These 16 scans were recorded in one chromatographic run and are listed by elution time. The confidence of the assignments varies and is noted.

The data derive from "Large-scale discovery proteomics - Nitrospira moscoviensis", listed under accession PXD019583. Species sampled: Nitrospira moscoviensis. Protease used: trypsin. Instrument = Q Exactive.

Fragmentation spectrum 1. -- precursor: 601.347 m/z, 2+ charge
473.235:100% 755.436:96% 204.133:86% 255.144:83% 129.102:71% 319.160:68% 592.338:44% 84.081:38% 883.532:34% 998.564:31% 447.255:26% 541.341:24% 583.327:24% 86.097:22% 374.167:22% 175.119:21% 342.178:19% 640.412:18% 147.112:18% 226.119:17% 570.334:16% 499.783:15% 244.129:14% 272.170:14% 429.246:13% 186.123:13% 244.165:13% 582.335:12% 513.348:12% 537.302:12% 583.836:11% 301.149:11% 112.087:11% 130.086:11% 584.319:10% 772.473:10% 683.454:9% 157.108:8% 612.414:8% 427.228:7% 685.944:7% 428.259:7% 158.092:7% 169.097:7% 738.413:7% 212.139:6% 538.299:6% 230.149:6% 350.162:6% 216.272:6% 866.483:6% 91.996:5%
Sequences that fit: no confident match

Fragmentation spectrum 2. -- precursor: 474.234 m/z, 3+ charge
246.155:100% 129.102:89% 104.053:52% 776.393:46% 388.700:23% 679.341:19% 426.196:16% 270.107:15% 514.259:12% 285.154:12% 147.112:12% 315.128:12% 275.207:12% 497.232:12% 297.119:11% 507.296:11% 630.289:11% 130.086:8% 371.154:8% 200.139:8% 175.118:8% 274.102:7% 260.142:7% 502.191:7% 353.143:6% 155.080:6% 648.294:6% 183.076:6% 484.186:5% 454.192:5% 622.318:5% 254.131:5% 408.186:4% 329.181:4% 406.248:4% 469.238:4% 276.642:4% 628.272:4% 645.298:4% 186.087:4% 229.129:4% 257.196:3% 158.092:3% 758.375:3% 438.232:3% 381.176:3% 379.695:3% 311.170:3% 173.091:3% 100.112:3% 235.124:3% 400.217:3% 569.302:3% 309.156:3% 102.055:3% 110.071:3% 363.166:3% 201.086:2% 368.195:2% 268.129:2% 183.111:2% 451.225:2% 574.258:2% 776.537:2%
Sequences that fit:
* AKEANMPGDTMKK 0.99
Molecular formula: C58H101N17O20S2
Share of listed intensity explained: 63%
What each peak is:
246.155:100%(unassigned) 129.102:89%(y_1-H2O) 104.053:52%(immonium M) 776.393:46%(y_7) 388.700:23%(y_7^2) 679.341:19%(y_6) 426.196:16%(unassigned) 270.107:15%(internal PGD) 514.259:12%(b_5) 285.154:12%(unassigned) 147.112:12%(y_1) 315.128:12%(internal EAN) 275.207:12%(y_2) 497.232:12%(b_5-NH3) 297.119:11%(internal EAN-H2O) 507.296:11%(y_4) 630.289:11%(internal PGDTMK) 130.086:8%(y_1-NH3) 371.154:8%(internal PGDT) 200.139:8%(b_2) 175.118:8%(unassigned) 274.102:7%(internal GDT) 260.142:7%(unassigned) 502.191:7%(internal PGDTM) 353.143:6%(unassigned) 155.080:6%(unassigned) 648.294:6%(unassigned) 183.076:6%(unassigned) 484.186:5%(unassigned) 454.192:5%(unassigned) 622.318:5%(y_5) 254.131:5%(unassigned) 408.186:4%(unassigned) 329.181:4%(b_3) 406.248:4%(y_3) 469.238:4%(unassigned) 276.642:4%(unassigned) 628.272:4%(b_6-NH3) 645.298:4%(b_6) 186.087:4%(unassigned) 229.129:4%(unassigned) 257.196:3%(y_2-H2O) 158.092:3%(unassigned) 758.375:3%(unassigned) 438.232:3%(unassigned) 381.176:3%(unassigned) 379.695:3%(y_7-H2O^2) 311.170:3%(b_3-H2O) 173.091:3%(unassigned) 100.112:3%(unassigned) 235.124:3%(unassigned) 400.217:3%(b_4) 569.302:3%(unassigned) 309.156:3%(unassigned) 102.055:3%(immonium E) 110.071:3%(unassigned) 363.166:3%(b_7-NH3^2) 201.086:2%(unassigned) 368.195:2%(unassigned) 268.129:2%(unassigned) 183.111:2%(b_2-NH3) 451.225:2%(unassigned) 574.258:2%(unassigned) 776.537:2%(unassigned)

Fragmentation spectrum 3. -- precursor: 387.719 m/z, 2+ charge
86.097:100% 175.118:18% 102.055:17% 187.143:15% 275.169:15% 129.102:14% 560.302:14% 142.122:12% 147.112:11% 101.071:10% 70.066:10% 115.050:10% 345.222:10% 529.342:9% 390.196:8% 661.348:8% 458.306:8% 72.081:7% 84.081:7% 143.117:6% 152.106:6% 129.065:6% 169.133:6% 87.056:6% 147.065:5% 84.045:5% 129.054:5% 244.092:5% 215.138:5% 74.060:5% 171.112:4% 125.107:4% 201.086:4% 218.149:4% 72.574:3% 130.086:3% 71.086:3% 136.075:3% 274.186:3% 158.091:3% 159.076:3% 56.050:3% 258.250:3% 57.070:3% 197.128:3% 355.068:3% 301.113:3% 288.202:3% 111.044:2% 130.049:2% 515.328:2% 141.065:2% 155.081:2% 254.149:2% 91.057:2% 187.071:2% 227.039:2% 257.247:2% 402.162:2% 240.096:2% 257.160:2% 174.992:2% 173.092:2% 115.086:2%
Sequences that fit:
* LTGVQEK 0.30
What each peak is:
86.097:100%(immonium L/I) 175.118:18%(unassigned) 102.055:17%(immonium E) 187.143:15%(a_2) 275.169:15%(unassigned) 129.102:14%(y_1-H2O) 560.302:14%(y_5) 142.122:12%(unassigned) 147.112:11%(y_1) 101.071:10%(immonium Q) 70.066:10%(unassigned) 115.050:10%(unassigned) 345.222:10%(unassigned) 529.342:9%(unassigned) 390.196:8%(unassigned) 661.348:8%(y_6) 458.306:8%(unassigned) 72.081:7%(immonium V) 84.081:7%(immonium K-NH3) 143.117:6%(unassigned) 152.106:6%(unassigned) 129.065:6%(unassigned) 169.133:6%(unassigned) 87.056:6%(unassigned) 147.065:5%(unassigned) 84.045:5%(immonium E-H2O) 129.054:5%(unassigned) 244.092:5%(unassigned) 215.138:5%(b_2) 74.060:5%(immonium T) 171.112:4%(unassigned) 125.107:4%(unassigned) 201.086:4%(unassigned) 218.149:4%(unassigned) 72.574:3%(unassigned) 130.086:3%(y_1-NH3) 71.086:3%(unassigned) 136.075:3%(unassigned) 274.186:3%(unassigned) 158.091:3%(unassigned) 159.076:3%(unassigned) 56.050:3%(unassigned) 258.250:3%(unassigned) 57.070:3%(unassigned) 197.128:3%(b_2-H2O) 355.068:3%(unassigned) 301.113:3%(unassigned) 288.202:3%(unassigned) 111.044:2%(unassigned) 130.049:2%(unassigned) 515.328:2%(unassigned) 141.065:2%(unassigned) 155.081:2%(unassigned) 254.149:2%(b_3-H2O) 91.057:2%(unassigned) 187.071:2%(unassigned) 227.039:2%(unassigned) 257.247:2%(unassigned) 402.162:2%(unassigned) 240.096:2%(unassigned) 257.160:2%(unassigned) 174.992:2%(unassigned) 173.092:2%(unassigned) 115.086:2%(unassigned)
Another precursor seems to contribute: GGEALAVR/2 at m/z 386.72, with b_2 115.05, y_1 175.12, b_3 244.09, y_2 274.19, y_3 345.22, y_4 458.31, y_5 529.34

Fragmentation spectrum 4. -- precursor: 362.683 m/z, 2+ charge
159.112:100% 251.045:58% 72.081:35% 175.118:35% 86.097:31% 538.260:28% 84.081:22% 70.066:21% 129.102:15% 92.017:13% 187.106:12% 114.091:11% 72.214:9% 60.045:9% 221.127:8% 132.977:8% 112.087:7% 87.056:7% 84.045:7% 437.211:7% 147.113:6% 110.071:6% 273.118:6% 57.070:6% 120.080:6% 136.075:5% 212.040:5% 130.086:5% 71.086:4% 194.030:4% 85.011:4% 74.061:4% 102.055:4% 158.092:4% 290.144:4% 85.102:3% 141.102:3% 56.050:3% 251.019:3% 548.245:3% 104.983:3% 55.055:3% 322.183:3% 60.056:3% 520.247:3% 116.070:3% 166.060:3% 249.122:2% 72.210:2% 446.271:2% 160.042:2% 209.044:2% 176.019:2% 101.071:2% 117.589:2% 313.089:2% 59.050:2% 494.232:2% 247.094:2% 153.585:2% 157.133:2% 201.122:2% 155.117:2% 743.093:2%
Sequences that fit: unidentified

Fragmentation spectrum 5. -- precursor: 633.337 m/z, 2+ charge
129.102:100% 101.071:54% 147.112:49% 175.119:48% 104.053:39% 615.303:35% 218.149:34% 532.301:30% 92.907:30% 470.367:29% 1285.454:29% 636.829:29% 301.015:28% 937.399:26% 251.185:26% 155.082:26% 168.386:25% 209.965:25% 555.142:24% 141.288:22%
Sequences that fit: not identified

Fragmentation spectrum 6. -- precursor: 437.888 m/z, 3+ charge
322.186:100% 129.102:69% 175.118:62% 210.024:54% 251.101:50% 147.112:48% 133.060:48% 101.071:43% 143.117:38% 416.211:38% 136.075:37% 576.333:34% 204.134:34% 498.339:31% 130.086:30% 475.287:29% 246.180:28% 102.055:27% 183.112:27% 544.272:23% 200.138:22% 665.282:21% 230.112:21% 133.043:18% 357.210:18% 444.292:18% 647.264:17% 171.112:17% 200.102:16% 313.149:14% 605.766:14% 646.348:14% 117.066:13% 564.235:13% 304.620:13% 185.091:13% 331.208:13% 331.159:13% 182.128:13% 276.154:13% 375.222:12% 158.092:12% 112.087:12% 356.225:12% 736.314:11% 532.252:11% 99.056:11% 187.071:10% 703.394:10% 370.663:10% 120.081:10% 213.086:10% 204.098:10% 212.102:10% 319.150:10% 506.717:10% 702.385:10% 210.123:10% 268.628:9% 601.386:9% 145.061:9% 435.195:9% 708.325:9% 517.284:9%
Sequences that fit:
* DYRETATTQVK 0.99
Molecular formula: C55H90N16O21
Share of listed intensity explained: 38%
What each peak is:
322.186:100%(unassigned) 129.102:69%(y_1-H2O) 175.118:62%(unassigned) 210.024:54%(unassigned) 251.101:50%(a_2) 147.112:48%(y_1) 133.060:48%(unassigned) 101.071:43%(immonium Q) 143.117:38%(unassigned) 416.211:38%(unassigned) 136.075:37%(immonium Y) 576.333:34%(y_5) 204.134:34%(unassigned) 498.339:31%(unassigned) 130.086:30%(y_1-NH3) 475.287:29%(y_4) 246.180:28%(y_2) 102.055:27%(immonium E) 183.112:27%(unassigned) 544.272:23%(unassigned) 200.138:22%(unassigned) 665.282:21%(b_5) 230.112:21%(unassigned) 133.043:18%(unassigned) 357.210:18%(y_3-NH3) 444.292:18%(unassigned) 647.264:17%(unassigned) 171.112:17%(unassigned) 200.102:16%(unassigned) 313.149:14%(internal TTQ-H2O) 605.766:14%(unassigned) 646.348:14%(unassigned) 117.066:13%(unassigned) 564.235:13%(b_4) 304.620:13%(unassigned) 185.091:13%(unassigned) 331.208:13%(unassigned) 331.159:13%(internal TTQ) 182.128:13%(unassigned) 276.154:13%(unassigned) 375.222:12%(unassigned) 158.092:12%(unassigned) 112.087:12%(immonium R-NH3) 356.225:12%(y_3-H2O) 736.314:11%(b_6) 532.252:11%(unassigned) 99.056:11%(unassigned) 187.071:10%(unassigned) 703.394:10%(unassigned) 370.663:10%(unassigned) 120.081:10%(unassigned) 213.086:10%(unassigned) 204.098:10%(unassigned) 212.102:10%(unassigned) 319.150:10%(unassigned) 506.717:10%(unassigned) 702.385:10%(unassigned) 210.123:10%(unassigned) 268.628:9%(unassigned) 601.386:9%(unassigned) 145.061:9%(unassigned) 435.195:9%(b_3) 708.325:9%(a_6) 517.284:9%(y_9^2)

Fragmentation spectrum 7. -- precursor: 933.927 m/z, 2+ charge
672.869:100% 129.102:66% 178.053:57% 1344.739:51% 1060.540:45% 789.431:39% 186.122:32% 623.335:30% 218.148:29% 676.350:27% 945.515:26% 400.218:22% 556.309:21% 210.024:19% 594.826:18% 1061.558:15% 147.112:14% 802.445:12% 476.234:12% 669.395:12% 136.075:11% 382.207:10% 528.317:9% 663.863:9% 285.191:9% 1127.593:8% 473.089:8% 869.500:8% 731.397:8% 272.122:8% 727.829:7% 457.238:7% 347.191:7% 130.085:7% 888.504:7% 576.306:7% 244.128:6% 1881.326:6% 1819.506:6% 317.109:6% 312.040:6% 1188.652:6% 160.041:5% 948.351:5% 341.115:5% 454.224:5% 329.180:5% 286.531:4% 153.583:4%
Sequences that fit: unknown

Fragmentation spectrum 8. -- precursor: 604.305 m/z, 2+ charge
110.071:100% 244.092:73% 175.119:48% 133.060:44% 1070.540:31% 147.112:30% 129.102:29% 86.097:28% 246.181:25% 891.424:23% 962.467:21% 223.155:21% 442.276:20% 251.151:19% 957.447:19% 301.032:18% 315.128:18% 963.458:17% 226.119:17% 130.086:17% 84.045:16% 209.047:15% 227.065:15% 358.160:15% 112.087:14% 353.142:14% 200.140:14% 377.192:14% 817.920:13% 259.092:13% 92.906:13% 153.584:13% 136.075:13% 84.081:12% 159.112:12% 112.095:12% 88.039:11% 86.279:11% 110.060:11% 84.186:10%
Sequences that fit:
* HLDEVGDAVPR 0.50
What each peak is:
110.071:100%(immonium H) 244.092:73%(internal GDA) 175.119:48%(y_1) 133.060:44%(unassigned) 1070.540:31%(y_10) 147.112:30%(unassigned) 129.102:29%(unassigned) 86.097:28%(immonium L/I) 246.181:25%(unassigned) 891.424:23%(unassigned) 962.467:21%(unassigned) 223.155:21%(a_2) 442.276:20%(y_4) 251.151:19%(b_2) 957.447:19%(y_9) 301.032:18%(unassigned) 315.128:18%(unassigned) 963.458:17%(unassigned) 226.119:17%(unassigned) 130.086:17%(unassigned) 84.045:16%(immonium E-H2O) 209.047:15%(unassigned) 227.065:15%(unassigned) 358.160:15%(internal LDE) 112.087:14%(immonium R-NH3) 353.142:14%(unassigned) 200.140:14%(unassigned) 377.192:14%(unassigned) 817.920:13%(unassigned) 259.092:13%(unassigned) 92.906:13%(unassigned) 153.584:13%(unassigned) 136.075:13%(unassigned) 84.081:12%(unassigned) 159.112:12%(unassigned) 112.095:12%(unassigned) 88.039:11%(immonium D) 86.279:11%(unassigned) 110.060:11%(unassigned) 84.186:10%(unassigned)

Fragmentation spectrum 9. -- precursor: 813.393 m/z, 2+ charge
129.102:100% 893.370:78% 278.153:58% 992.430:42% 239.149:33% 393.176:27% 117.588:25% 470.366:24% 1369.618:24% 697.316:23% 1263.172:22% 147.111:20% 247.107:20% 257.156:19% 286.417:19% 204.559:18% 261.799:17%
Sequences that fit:
* KQYTLVGQDEADMK 0.90
Molecular formula: C69H112N18O25S
Share of listed intensity explained: 70%
What each peak is:
129.102:100%(y_1-H2O) 893.370:78%(y_8) 278.153:58%(y_2) 992.430:42%(y_9) 239.149:33%(b_2-H2O) 393.176:27%(y_3) 117.588:25%(unassigned) 470.366:24%(unassigned) 1369.618:24%(y_12) 697.316:23%(unassigned) 1263.172:22%(unassigned) 147.111:20%(y_1) 247.107:20%(unassigned) 257.156:19%(b_2) 286.417:19%(unassigned) 204.559:18%(unassigned) 261.799:17%(unassigned)

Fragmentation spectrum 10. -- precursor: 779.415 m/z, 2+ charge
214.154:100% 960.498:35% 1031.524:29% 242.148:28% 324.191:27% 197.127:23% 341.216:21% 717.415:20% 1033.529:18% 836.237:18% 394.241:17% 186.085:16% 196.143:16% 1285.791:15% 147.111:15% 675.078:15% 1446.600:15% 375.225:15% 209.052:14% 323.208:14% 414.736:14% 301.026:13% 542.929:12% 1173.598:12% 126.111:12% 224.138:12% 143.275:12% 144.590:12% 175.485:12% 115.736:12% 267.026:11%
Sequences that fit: no reliable match

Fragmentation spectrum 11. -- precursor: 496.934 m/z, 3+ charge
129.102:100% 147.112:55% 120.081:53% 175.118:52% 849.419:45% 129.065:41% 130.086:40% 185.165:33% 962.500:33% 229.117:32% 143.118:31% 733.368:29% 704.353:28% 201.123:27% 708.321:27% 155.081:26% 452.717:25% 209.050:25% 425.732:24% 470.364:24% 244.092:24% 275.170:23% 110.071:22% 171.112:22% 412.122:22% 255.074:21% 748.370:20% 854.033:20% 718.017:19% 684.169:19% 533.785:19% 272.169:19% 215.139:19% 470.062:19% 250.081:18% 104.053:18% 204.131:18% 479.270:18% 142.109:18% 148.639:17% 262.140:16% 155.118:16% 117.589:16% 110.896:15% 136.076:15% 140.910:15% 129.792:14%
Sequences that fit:
* AGADLVLTTEKDAGK 0.95
Molecular formula: C63H109N17O24
Share of listed intensity explained: 30%
What each peak is:
129.102:100%(y_1-H2O) 147.112:55%(y_1) 120.081:53%(unassigned) 175.118:52%(unassigned) 849.419:45%(y_8) 129.065:41%(b_2) 130.086:40%(y_1-NH3) 185.165:33%(unassigned) 962.500:33%(y_9) 229.117:32%(unassigned) 143.118:31%(unassigned) 733.368:29%(unassigned) 704.353:28%(unassigned) 201.123:27%(unassigned) 708.321:27%(unassigned) 155.081:26%(unassigned) 452.717:25%(unassigned) 209.050:25%(unassigned) 425.732:24%(unassigned) 470.364:24%(unassigned) 244.092:24%(unassigned) 275.170:23%(y_3) 110.071:22%(unassigned) 171.112:22%(unassigned) 412.122:22%(unassigned) 255.074:21%(unassigned) 748.370:20%(y_7) 854.033:20%(unassigned) 718.017:19%(unassigned) 684.169:19%(unassigned) 533.785:19%(unassigned) 272.169:19%(unassigned) 215.139:19%(unassigned) 470.062:19%(unassigned) 250.081:18%(unassigned) 104.053:18%(unassigned) 204.131:18%(y_2) 479.270:18%(unassigned) 142.109:18%(unassigned) 148.639:17%(unassigned) 262.140:16%(unassigned) 155.118:16%(unassigned) 117.589:16%(unassigned) 110.896:15%(unassigned) 136.076:15%(unassigned) 140.910:15%(unassigned) 129.792:14%(unassigned)

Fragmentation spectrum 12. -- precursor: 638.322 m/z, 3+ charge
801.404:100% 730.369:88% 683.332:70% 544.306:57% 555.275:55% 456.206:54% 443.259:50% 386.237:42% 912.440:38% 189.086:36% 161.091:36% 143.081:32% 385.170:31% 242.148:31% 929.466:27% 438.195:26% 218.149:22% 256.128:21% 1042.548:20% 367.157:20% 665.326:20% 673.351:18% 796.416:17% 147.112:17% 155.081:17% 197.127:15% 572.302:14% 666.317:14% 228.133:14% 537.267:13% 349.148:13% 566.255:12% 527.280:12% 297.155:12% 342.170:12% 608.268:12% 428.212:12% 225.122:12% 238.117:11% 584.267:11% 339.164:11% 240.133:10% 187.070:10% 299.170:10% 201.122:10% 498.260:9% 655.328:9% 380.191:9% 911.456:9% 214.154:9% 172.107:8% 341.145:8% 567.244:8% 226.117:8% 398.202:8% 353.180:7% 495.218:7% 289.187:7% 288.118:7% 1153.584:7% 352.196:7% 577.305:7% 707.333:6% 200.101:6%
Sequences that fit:
* STPGTEAVQIQAGETGPAAK 0.99
Molecular formula: C80H133N23O31
Share of listed intensity explained: 72%
What each peak is:
801.404:100%(y_9) 730.369:88%(y_8) 683.332:70%(unassigned) 544.306:57%(y_6) 555.275:55%(internal PGTEAV) 456.206:54%(internal PGTEA) 443.259:50%(y_5) 386.237:42%(y_4) 912.440:38%(y_10-NH3) 189.086:36%(b_2) 161.091:36%(a_2) 143.081:32%(internal AA) 385.170:31%(internal PGTE) 242.148:31%(internal QI) 929.466:27%(y_10) 438.195:26%(unassigned) 218.149:22%(y_2) 256.128:21%(internal TPG) 1042.548:20%(y_11) 367.157:20%(unassigned) 665.326:20%(unassigned) 673.351:18%(y_7) 796.416:17%(unassigned) 147.112:17%(y_1) 155.081:17%(internal PG) 197.127:15%(unassigned) 572.302:14%(unassigned) 666.317:14%(unassigned) 228.133:14%(internal VQ) 537.267:13%(unassigned) 349.148:13%(unassigned) 566.255:12%(unassigned) 527.280:12%(y_6-NH3) 297.155:12%(internal GPAA) 342.170:12%(unassigned) 608.268:12%(unassigned) 428.212:12%(internal EAVQ) 225.122:12%(unassigned) 238.117:11%(internal TPG-H2O) 584.267:11%(unassigned) 339.164:11%(unassigned) 240.133:10%(internal PAA) 187.070:10%(internal GE) 299.170:10%(internal AVQ) 201.122:10%(y_2-NH3) 498.260:9%(unassigned) 655.328:9%(unassigned) 380.191:9%(unassigned) 911.456:9%(y_10-H2O) 214.154:9%(internal QI-CO) 172.107:8%(internal QA-CO) 341.145:8%(unassigned) 567.244:8%(unassigned) 226.117:8%(internal GPA) 398.202:8%(unassigned) 353.180:7%(unassigned) 495.218:7%(unassigned) 289.187:7%(y_3) 288.118:7%(internal GTE) 1153.584:7%(y_12-NH3) 352.196:7%(unassigned) 577.305:7%(unassigned) 707.333:6%(unassigned) 200.101:6%(internal QA)

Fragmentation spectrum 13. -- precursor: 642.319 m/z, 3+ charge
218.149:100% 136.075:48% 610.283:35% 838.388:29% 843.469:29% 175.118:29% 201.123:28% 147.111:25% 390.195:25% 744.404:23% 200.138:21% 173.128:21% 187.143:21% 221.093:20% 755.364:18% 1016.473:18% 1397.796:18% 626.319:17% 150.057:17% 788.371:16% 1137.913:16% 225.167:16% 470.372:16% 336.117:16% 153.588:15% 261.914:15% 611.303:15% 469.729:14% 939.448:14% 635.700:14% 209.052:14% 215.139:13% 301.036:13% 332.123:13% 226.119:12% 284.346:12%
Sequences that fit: none found

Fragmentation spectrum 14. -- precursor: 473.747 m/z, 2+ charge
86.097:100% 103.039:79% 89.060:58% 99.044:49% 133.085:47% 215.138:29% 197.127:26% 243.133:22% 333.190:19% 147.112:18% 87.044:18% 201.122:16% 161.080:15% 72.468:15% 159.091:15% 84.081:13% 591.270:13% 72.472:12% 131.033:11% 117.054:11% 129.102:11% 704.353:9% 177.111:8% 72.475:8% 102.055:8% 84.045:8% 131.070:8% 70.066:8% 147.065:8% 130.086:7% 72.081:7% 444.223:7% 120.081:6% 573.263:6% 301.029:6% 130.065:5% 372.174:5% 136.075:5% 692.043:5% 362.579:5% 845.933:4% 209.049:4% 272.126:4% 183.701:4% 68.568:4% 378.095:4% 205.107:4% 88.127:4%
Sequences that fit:
* ELLEEWK 0.75
What each peak is:
86.097:100%(immonium L/I) 103.039:79%(unassigned) 89.060:58%(unassigned) 99.044:49%(unassigned) 133.085:47%(unassigned) 215.138:29%(a_2) 197.127:26%(unassigned) 243.133:22%(b_2) 333.190:19%(y_2) 147.112:18%(y_1) 87.044:18%(unassigned) 201.122:16%(unassigned) 161.080:15%(unassigned) 72.468:15%(unassigned) 159.091:15%(immonium W) 84.081:13%(immonium K-NH3) 591.270:13%(y_4) 72.472:12%(unassigned) 131.033:11%(unassigned) 117.054:11%(unassigned) 129.102:11%(y_1-H2O) 704.353:9%(y_5) 177.111:8%(unassigned) 72.475:8%(unassigned) 102.055:8%(a_1) 84.045:8%(immonium E-H2O) 131.070:8%(unassigned) 70.066:8%(unassigned) 147.065:8%(unassigned) 130.086:7%(y_1-NH3) 72.081:7%(unassigned) 444.223:7%(y_3-H2O) 120.081:6%(unassigned) 573.263:6%(y_4-H2O) 301.029:6%(unassigned) 130.065:5%(unassigned) 372.174:5%(internal LEE) 136.075:5%(unassigned) 692.043:5%(unassigned) 362.579:5%(unassigned) 845.933:4%(unassigned) 209.049:4%(unassigned) 272.126:4%(unassigned) 183.701:4%(unassigned) 68.568:4%(unassigned) 378.095:4%(unassigned) 205.107:4%(unassigned) 88.127:4%(unassigned)

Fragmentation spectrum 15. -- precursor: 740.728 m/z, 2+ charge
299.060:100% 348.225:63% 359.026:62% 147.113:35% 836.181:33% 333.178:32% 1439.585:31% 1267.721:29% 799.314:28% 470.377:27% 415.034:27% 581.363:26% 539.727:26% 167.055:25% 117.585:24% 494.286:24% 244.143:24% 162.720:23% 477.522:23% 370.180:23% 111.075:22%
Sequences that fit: no confident match

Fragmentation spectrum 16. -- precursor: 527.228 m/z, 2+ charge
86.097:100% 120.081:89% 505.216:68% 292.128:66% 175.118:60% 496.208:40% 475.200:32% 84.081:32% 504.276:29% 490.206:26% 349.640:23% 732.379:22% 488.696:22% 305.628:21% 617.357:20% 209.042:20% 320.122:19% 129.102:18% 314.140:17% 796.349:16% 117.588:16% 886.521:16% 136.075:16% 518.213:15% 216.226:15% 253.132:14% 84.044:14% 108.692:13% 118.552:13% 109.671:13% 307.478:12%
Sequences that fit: no reliable match